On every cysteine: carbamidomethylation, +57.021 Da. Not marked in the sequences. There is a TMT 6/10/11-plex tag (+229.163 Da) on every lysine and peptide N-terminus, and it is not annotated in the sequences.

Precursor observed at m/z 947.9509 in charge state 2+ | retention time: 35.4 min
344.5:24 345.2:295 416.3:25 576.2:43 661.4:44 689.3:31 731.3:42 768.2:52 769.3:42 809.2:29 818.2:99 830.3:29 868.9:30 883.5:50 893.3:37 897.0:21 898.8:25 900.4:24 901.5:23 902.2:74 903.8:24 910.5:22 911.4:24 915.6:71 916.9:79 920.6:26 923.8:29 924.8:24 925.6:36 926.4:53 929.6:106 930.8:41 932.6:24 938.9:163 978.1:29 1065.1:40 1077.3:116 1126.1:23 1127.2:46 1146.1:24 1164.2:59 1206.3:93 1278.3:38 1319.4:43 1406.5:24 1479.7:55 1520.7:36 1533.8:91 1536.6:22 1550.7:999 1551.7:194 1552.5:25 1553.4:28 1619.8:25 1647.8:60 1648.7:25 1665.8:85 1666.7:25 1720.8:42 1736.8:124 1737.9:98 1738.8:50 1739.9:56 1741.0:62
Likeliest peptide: N(deam)ACIECSVNQNSIR - very high
PTMs: deamidation on N1 | Error: -0.2 ppm | Bond coverage: 9 of 13 | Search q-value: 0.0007 | Species: Homo sapiens | Precursor neutral mass: 1893.887 Da | Stretches of unproven order: A2-C3, N11-R14
Assignments: 731.3 is y6, 830.3 is y7, 1077.3 is y9, 1206.3 is y10, 1319.4 is y11, 1550.7 is y13, 345.2 is b1, 576.2 is b3, 689.3 is b4, 818.2 is b5, 978.1 is b6, 1065.1 is b7, 1164.2 is b8, 1278.3 is b9, 1406.5 is b10, 900.4 is y8-NH3, 938.9 is p-H2O++, 1551.7 is y13 13C

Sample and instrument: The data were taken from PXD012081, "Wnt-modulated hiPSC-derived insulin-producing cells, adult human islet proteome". Species sampled: Homo sapiens. Experimental condition: run type: fraction series; material: hiPSC-derived pancreatic endocrine cells and adult pancreatic islets (mixed in TMT pool); extract: basic pH reversed-phase peptide fraction. The digest was prepared with trypsin. Acquired on Orbitrap Fusion with CID. Fragment masses are of low resolution, good to about 0.5 m/z.